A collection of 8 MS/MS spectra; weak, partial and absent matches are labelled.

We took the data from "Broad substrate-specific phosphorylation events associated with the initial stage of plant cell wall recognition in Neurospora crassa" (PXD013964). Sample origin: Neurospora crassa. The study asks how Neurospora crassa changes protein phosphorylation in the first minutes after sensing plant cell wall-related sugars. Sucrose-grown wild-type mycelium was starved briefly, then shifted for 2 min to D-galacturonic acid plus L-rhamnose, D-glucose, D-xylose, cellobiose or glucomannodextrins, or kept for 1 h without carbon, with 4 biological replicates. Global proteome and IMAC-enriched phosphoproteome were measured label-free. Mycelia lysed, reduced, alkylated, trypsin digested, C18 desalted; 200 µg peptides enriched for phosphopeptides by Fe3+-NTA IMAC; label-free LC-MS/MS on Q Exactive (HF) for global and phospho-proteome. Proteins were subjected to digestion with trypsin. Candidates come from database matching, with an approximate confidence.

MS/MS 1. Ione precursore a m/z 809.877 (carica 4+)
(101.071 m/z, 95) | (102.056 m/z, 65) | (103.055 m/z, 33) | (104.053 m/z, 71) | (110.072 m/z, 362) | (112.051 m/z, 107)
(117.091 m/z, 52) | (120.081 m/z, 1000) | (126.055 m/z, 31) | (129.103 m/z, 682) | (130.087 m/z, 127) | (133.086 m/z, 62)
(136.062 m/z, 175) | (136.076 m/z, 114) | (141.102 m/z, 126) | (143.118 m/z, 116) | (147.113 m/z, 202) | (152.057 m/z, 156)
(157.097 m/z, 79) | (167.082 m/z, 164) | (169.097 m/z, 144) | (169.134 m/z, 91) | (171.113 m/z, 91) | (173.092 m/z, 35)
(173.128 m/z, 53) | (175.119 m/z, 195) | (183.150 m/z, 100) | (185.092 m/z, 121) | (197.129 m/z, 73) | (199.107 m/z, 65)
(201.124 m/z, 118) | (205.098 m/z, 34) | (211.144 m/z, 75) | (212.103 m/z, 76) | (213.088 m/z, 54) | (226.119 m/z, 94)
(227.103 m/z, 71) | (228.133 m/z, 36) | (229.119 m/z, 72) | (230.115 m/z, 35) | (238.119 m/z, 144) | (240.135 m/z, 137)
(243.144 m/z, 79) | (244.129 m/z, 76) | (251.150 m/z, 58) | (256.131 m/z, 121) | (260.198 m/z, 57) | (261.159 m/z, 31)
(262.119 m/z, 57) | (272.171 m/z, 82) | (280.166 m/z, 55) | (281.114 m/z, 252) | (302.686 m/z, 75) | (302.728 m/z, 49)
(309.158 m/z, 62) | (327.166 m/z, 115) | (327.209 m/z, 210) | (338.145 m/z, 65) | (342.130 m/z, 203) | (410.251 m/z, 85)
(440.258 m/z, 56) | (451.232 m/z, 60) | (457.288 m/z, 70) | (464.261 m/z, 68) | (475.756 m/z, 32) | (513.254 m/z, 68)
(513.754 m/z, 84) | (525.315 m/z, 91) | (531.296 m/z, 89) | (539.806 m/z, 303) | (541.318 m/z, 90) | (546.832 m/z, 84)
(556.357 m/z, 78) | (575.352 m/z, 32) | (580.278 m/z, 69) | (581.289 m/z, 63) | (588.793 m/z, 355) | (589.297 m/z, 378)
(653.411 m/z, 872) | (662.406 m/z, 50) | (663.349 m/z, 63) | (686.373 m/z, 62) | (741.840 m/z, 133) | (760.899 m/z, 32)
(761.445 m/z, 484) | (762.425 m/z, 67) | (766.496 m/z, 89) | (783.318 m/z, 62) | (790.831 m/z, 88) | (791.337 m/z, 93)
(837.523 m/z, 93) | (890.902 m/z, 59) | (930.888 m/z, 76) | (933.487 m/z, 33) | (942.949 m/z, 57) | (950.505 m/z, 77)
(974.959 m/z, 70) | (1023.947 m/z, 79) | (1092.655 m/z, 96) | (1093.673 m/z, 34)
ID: NS[Phospho]M[Oxidation]RPATESREGS[Phospho]VPNSPAPSAALPVGRPK, outside chance, 35%; else NS[Phospho]M[Oxidation]RPATES[Phospho]REGSVPNSPAPSAALPVGRPK, outside chance, 15%; else NS[Phospho]M[Oxidation]RPAT[Phospho]ESREGSVPNSPAPSAALPVGRPK, outside chance, 10%; else NSM[Oxidation]RPAT[Phospho]ESREGS[Phospho]VPNSPAPSAALPVGRPK, outside chance, 10%; else anything else, outside chance, 30%
These differ only in where the modification sits.
Identified fragments (first sequence): {"653.41": "y6", "129.10": "y1-H2O", "327.21": "y6(2+)", "147.11": "y1", "130.09": "y1-NH3", "1092.66": "y11", "791.34": "b14-H3PO4(2+) iso1", "766.50": "y7", "790.83": "b14-H3PO4(2+)", "546.83": "y11(2+)", "1023.95": "b19-H3PO4(2+)", "556.36": "y5", "104.05": "immonium M", "457.29": "y4", "102.06": "immonium E", "440.26": "y4-NH3"}

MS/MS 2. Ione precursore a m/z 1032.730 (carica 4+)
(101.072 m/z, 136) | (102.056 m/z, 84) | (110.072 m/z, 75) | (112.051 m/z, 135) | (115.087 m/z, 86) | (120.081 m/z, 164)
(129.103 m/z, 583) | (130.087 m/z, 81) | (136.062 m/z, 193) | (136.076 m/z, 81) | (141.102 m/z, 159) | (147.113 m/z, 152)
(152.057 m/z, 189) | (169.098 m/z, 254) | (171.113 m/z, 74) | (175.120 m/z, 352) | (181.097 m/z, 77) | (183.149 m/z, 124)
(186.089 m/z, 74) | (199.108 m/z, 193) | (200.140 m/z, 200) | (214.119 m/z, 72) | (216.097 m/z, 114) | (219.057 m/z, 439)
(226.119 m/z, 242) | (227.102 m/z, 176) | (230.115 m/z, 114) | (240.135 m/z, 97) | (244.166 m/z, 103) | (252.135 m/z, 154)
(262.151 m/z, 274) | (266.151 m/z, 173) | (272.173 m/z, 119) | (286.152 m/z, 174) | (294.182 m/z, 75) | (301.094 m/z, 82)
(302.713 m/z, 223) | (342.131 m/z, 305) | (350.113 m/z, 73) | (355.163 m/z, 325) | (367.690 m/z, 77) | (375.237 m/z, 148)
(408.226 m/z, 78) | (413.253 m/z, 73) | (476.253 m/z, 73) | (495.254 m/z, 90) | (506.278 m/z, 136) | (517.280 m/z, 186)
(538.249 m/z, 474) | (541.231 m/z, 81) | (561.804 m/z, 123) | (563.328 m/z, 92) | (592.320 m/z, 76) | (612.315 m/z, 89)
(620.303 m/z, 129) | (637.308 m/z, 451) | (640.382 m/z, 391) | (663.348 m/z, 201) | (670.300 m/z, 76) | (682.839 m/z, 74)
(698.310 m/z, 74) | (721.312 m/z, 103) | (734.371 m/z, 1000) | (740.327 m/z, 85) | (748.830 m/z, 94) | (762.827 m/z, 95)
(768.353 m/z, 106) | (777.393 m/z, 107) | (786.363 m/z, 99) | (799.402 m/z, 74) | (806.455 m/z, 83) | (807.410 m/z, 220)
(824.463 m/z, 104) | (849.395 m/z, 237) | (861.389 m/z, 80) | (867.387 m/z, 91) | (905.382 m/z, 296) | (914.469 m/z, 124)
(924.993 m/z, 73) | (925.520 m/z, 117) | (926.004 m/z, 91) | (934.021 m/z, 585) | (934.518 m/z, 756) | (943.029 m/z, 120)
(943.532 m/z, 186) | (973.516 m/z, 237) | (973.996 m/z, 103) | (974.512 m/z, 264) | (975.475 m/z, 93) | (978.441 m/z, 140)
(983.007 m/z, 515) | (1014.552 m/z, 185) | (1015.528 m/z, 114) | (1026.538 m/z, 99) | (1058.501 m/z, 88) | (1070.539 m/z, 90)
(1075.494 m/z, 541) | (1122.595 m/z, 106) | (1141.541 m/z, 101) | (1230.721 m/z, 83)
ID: KSNQNLNAGVT[Phospho]PAADADQPQEPPAPATPIT[Phospho]PVNPASFNK, uncertain, 40%; else KSNQNLNAGVT[Phospho]PAADADQPQEPPAPAT[Phospho]PITPVNPASFNK, outside chance, 15%; else anything else, uncertain, 45%
These differ only in where the modification sits.
Identified fragments (first sequence): {"129.10": "y1-H2O", "974.51": "y9 iso1", "973.52": "y9", "663.35": "y6", "199.11": "b2-NH3", "120.08": "immonium F", "147.11": "y1", "978.44": "b19-NH3(2+)", "101.07": "immonium Q", "777.39": "y7", "1026.54": "b10", "495.25": "y4", "102.06": "immonium E", "130.09": "y1-NH3", "408.23": "y3", "682.84": "y12(2+)", "799.40": "b7"}

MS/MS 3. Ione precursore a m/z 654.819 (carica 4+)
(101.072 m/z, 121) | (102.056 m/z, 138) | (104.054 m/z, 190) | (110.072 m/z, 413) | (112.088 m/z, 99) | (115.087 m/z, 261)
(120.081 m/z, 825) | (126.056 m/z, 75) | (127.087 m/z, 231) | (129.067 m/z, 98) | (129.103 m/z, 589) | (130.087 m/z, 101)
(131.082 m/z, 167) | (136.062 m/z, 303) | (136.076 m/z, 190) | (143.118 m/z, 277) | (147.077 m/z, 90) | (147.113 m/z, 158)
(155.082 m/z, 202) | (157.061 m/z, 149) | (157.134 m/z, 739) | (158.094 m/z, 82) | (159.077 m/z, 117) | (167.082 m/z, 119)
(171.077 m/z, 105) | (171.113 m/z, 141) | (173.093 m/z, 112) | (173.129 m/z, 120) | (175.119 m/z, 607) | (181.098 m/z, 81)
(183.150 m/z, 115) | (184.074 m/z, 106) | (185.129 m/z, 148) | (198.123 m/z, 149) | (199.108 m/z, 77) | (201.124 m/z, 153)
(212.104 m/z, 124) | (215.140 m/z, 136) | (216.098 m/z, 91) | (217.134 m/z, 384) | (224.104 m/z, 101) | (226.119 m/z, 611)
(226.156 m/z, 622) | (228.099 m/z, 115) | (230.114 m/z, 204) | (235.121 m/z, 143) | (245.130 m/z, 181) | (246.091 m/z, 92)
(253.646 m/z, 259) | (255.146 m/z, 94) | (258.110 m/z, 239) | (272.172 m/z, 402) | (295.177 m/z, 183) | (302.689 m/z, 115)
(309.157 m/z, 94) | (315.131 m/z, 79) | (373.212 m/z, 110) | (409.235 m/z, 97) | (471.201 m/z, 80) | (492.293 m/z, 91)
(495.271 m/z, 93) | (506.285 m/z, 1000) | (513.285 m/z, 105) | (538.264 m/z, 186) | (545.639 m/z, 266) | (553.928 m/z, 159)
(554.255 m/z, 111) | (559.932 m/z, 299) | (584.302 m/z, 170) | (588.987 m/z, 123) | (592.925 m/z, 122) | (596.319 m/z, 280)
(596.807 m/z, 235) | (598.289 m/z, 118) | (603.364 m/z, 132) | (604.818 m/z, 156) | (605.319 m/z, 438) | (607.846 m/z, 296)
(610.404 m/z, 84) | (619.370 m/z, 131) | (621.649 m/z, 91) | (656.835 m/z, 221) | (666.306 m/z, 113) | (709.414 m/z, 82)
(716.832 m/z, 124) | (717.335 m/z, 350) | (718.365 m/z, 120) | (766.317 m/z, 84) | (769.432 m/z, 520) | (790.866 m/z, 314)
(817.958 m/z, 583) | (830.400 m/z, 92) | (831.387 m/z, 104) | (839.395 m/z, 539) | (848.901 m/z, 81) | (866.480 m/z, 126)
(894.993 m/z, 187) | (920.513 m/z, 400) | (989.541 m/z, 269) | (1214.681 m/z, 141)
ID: SSTPQMGGISGTSIPKS[Phospho]PGFLPHPR, probable, 90%
Formula: C111H179N32O37PS
Residues whose order the peaks leave open: S1-I14, P15-S17, P18-F20
Identified fragments: {"506.29": "y4", "120.08": "immonium F", "175.12": "y1", "110.07": "immonium H", "272.17": "y2", "920.51": "y8", "607.85": "y11-H3PO4(2+)", "989.54": "y9-H3PO4", "253.65": "y4(2+)", "258.11": "b3-H2O", "656.84": "y11(2+)", "104.05": "immonium M", "245.13": "y4-NH3(2+)", "157.06": "b2-H2O", "1214.68": "y11-H3PO4", "619.37": "y5", "101.07": "immonium Q", "112.09": "immonium R-NH3", "409.24": "y3", "255.15": "y2-NH3", "495.27": "y9-H3PO4(2+)", "246.09": "MGG internal", "147.08": "a2", "158.09": "y1-NH3", "471.20": "PQMGG internal"}

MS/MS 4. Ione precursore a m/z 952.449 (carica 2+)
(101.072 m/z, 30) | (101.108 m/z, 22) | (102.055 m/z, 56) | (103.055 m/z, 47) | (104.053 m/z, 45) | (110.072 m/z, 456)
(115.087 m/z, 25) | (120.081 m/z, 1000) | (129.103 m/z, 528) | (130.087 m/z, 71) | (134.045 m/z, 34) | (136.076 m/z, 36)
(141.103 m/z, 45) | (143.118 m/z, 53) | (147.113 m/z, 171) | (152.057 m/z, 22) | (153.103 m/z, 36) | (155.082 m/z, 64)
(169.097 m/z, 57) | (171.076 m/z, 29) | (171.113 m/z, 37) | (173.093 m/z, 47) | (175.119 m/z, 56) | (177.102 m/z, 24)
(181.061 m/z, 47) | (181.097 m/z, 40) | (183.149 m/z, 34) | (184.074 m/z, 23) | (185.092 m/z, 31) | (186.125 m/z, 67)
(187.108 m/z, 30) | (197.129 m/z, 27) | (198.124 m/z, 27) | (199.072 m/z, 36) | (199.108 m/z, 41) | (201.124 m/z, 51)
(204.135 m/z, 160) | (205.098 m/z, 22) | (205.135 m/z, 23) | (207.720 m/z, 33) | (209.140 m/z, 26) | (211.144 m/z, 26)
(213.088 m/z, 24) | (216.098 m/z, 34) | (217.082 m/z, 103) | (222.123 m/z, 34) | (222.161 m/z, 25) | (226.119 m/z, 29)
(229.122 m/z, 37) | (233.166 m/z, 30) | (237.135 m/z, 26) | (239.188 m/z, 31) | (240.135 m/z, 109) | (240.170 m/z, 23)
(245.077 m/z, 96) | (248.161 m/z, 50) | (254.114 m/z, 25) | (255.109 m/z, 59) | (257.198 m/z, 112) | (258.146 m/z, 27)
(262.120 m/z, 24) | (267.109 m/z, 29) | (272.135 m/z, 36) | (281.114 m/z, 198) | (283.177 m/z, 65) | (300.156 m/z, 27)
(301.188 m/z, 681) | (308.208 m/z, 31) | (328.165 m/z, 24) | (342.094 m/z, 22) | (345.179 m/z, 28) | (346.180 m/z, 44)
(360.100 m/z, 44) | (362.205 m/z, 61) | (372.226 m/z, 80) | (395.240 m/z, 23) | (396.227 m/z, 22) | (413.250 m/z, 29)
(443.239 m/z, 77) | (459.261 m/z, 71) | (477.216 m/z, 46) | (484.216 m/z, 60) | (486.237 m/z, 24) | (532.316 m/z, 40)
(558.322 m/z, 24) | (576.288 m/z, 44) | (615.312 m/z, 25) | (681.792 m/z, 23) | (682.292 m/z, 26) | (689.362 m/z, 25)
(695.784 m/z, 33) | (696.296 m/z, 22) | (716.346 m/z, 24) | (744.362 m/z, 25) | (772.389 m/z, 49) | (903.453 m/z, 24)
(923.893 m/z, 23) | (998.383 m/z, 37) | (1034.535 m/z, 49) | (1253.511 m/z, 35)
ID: KKSS[Phospho]PMMPTFMVSAPGK, uncertain, 60%; else KKS[Phospho]SPMMPTFMVSAPGK, outside chance, 35%
These differ only in where the modification sits.
Identified fragments (first sequence): {"120.08": "immonium F", "301.19": "y3", "129.10": "y1-H2O", "147.11": "y1", "204.14": "y2", "257.20": "b2", "240.14": "VSA-H2O internal", "372.23": "y4", "130.09": "y1-NH3", "459.26": "y5", "186.13": "y2-H2O", "283.18": "y3-H2O", "155.08": "PG internal", "484.22": "b8(2+)", "169.10": "AP internal", "1034.54": "y10", "772.39": "b7-H3PO4", "477.22": "MPTF internal", "104.05": "immonium M", "141.10": "AP-CO internal", "346.18": "PTF internal", "576.29": "PTFMV internal", "199.11": "PT internal", "181.10": "PT-H2O internal", "171.11": "PT-CO internal", "239.19": "b2-H2O", "187.11": "y2-NH3", "413.25": "b4-H3PO4", "226.12": "APG internal", "258.15": "VSA internal", "689.36": "y7", "903.45": "precursor-H3PO4(2+)", "558.32": "y6", "328.17": "PTF-H2O internal", "240.17": "b2-NH3", "101.11": "a1"}

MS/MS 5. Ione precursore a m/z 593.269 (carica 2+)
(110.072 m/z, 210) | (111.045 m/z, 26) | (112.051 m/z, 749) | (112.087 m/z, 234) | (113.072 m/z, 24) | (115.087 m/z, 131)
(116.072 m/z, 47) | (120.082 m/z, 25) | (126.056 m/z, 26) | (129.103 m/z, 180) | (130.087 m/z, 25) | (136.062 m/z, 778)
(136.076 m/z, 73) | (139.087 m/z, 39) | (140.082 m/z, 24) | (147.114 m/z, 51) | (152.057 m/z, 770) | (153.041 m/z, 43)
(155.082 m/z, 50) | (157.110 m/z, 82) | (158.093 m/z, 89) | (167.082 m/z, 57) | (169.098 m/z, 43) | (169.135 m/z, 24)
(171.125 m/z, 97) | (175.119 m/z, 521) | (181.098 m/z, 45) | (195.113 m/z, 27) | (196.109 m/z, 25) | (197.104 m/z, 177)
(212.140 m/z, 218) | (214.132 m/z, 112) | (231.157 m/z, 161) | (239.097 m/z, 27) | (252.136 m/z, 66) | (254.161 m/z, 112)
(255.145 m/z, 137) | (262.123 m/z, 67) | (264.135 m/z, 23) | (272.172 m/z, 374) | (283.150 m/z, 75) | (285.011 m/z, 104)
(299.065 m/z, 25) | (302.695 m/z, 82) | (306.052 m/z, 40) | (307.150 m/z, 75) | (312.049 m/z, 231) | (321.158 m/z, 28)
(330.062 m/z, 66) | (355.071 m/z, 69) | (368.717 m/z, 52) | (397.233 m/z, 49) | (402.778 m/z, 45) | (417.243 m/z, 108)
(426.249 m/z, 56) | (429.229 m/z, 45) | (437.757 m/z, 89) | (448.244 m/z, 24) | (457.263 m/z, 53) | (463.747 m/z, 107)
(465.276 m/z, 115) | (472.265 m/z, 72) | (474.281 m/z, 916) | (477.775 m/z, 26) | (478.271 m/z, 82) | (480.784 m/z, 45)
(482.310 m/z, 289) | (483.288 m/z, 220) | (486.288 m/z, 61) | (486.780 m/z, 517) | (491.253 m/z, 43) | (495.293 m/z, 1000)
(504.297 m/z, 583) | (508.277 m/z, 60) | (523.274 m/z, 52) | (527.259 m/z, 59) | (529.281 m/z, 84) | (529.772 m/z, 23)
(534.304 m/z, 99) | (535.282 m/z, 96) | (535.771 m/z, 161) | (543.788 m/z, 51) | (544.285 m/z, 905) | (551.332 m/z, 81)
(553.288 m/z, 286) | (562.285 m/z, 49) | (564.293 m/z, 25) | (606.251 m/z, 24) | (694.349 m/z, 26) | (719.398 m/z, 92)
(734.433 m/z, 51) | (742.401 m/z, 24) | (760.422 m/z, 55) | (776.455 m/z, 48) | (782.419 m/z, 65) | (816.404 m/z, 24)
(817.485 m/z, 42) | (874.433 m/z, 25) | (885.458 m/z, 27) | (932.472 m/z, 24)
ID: GRS[Phospho]RS[Phospho]PLPR, probable, 90%
Formula: C42H78N18O18P2
Residues whose order the peaks leave open: G1-R2, S3-S5, P6-L7
Identified fragments: {"544.29": "precursor-H3PO4(2+)", "175.12": "y1", "272.17": "y2", "482.31": "y4", "112.09": "immonium R-NH3", "197.10": "b2-NH3", "255.15": "y2-NH3", "465.28": "y4-NH3", "214.13": "b2", "254.16": "y2-H2O", "158.09": "y1-NH3", "157.11": "y1-H2O", "551.33": "y5-H3PO4", "283.15": "b3-H3PO4", "874.43": "y7-H3PO4", "606.25": "b5-H3PO4"}

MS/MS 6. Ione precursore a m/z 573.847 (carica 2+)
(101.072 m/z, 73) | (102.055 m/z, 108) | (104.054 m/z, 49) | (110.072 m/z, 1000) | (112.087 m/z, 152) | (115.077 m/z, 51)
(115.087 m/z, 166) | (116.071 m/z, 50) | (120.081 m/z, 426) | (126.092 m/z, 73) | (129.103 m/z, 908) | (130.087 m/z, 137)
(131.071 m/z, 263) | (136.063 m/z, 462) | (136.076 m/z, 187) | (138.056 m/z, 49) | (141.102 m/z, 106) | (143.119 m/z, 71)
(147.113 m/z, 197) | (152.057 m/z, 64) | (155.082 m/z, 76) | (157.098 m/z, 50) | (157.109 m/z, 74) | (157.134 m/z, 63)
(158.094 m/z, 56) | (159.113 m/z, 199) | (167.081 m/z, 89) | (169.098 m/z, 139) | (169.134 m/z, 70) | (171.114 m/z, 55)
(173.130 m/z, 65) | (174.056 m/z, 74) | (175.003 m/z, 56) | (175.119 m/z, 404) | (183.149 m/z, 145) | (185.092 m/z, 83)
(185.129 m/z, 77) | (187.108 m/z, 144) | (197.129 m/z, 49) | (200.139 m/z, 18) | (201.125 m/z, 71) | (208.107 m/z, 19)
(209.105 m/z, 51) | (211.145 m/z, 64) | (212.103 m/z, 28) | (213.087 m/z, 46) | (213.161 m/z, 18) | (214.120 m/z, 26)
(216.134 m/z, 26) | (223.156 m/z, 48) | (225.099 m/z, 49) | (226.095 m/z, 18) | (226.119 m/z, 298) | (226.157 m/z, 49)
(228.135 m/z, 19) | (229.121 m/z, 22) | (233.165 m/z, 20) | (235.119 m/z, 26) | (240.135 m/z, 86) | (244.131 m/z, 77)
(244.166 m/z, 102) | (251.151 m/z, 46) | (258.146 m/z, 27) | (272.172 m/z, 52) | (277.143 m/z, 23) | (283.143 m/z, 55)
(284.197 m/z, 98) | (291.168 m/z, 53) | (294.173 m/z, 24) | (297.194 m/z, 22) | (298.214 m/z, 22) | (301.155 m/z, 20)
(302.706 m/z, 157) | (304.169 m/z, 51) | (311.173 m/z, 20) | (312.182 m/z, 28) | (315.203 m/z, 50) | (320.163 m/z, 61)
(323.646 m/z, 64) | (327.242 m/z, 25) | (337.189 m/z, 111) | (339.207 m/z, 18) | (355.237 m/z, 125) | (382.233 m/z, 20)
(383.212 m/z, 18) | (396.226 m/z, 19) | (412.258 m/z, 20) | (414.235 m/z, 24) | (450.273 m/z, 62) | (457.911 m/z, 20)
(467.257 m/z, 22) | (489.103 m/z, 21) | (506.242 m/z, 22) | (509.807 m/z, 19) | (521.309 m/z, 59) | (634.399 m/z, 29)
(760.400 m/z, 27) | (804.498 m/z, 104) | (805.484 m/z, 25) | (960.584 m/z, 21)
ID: unknown

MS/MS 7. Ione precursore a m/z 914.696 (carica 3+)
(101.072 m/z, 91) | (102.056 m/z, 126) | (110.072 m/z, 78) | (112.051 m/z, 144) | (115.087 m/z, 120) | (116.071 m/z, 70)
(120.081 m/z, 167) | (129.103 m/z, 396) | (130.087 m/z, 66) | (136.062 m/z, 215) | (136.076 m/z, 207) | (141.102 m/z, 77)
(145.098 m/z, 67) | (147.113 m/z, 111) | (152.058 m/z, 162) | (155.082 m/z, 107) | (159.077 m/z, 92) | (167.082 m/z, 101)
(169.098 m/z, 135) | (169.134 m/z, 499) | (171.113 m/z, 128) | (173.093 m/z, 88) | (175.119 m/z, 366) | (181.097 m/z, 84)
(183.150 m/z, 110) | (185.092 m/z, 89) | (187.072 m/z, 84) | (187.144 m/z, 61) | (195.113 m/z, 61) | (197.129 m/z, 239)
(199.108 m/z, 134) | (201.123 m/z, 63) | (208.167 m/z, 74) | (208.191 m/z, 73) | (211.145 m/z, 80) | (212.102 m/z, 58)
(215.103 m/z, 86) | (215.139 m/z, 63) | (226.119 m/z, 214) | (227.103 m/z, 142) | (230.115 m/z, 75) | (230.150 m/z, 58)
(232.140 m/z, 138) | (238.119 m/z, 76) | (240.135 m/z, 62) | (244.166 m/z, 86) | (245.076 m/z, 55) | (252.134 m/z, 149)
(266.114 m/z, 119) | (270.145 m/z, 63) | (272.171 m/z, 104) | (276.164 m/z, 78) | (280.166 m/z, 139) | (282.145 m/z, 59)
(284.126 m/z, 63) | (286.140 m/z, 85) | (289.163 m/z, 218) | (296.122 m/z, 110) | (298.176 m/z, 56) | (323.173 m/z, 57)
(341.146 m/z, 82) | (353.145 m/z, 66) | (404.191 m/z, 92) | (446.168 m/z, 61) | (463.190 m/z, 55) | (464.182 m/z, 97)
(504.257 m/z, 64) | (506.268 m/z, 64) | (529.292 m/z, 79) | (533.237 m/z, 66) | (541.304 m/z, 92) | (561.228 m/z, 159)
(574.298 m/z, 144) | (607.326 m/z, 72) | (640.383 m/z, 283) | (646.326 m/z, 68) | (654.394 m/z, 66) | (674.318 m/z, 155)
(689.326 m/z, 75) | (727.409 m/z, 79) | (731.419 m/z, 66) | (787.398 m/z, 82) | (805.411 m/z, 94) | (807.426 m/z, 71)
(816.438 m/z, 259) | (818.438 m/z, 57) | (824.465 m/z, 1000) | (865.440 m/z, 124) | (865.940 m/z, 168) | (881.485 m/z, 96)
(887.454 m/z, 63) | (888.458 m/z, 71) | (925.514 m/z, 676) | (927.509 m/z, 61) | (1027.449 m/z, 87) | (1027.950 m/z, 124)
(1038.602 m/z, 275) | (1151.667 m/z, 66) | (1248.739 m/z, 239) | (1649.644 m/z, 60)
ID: no confident match

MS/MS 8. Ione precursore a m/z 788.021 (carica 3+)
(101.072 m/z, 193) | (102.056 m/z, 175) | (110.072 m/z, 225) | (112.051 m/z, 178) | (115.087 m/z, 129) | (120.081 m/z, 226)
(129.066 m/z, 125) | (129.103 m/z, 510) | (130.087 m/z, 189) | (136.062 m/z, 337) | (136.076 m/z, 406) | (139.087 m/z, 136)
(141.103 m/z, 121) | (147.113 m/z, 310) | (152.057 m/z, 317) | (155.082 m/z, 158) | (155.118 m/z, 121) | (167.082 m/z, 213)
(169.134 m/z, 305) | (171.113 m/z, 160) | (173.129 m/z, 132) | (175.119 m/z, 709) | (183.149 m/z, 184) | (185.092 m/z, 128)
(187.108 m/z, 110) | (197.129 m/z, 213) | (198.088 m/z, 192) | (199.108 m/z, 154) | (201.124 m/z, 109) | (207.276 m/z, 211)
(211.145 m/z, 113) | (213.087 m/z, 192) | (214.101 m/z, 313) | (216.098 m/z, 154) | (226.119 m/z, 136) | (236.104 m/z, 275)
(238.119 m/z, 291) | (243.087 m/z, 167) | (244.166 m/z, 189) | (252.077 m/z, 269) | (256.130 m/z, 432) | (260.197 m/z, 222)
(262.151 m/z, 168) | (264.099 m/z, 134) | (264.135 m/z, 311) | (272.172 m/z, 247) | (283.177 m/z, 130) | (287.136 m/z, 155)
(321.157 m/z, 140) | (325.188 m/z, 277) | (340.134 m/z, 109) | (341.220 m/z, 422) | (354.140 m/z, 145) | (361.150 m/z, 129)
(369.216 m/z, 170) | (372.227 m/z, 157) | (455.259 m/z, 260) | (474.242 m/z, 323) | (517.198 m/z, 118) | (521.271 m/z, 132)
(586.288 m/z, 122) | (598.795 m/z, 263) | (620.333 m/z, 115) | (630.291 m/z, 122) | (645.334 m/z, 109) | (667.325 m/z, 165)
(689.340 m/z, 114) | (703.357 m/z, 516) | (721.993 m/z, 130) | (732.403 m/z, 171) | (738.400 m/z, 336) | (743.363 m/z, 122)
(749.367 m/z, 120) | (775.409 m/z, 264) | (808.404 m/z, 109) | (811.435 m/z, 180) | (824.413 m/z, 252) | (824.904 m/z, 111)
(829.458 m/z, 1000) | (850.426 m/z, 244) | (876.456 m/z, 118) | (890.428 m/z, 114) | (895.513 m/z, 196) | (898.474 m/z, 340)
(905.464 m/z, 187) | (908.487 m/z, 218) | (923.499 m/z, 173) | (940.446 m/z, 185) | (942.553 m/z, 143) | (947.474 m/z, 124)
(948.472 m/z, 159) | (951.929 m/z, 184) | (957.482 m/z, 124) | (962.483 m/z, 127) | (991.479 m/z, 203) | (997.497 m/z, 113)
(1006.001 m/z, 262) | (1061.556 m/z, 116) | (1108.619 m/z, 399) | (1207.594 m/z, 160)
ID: unknown